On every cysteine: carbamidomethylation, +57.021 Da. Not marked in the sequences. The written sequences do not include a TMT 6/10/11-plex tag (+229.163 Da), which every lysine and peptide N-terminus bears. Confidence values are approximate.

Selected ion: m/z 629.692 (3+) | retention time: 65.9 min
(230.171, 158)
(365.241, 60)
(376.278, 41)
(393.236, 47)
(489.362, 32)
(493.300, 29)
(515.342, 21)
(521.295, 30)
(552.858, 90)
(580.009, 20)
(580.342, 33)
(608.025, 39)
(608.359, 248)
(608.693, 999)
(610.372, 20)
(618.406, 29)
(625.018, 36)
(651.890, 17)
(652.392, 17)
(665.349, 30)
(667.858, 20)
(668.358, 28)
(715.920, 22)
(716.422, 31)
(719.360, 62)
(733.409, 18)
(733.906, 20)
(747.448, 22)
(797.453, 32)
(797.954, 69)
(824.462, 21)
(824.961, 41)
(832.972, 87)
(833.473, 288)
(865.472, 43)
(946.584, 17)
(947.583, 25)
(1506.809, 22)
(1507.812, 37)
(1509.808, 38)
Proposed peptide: YQM(+15.99)DKEELK
Probability: 90%
PTMs: oxidation on M3
Intensity explained: 29%
Cleavages seen: 8 of 8
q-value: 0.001
Protein's organism: Desulfitobacterium hafniense
Residues the ladder does not order: none
Explained peaks: 230.17 whole tag | 365.24 a1 | 376.28 y1 | 393.24 b1 | 489.36 y2 | 493.30 a2 | 521.30 b2 | 552.86 y5^2+ | 608.36 precursor-64^3+ | 610.37 y6^2+ | 618.41 y3 | 719.36 b4-64 | 747.45 y4

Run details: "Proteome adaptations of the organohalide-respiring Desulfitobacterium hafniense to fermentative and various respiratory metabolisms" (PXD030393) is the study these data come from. Species of origin: Desulfitobacterium hafniense DCB-2. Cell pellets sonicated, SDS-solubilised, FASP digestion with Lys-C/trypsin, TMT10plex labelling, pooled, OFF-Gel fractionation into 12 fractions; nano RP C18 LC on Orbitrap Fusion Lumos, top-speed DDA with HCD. Recorded for this sample: strain: DCB-2; material: cells; extract: OFF-Gel peptide fraction; fraction: 03. Digestion of the proteins employed trypsin. Acquisition details: instrument Orbitrap Fusion Lumos, fragmentation HCD.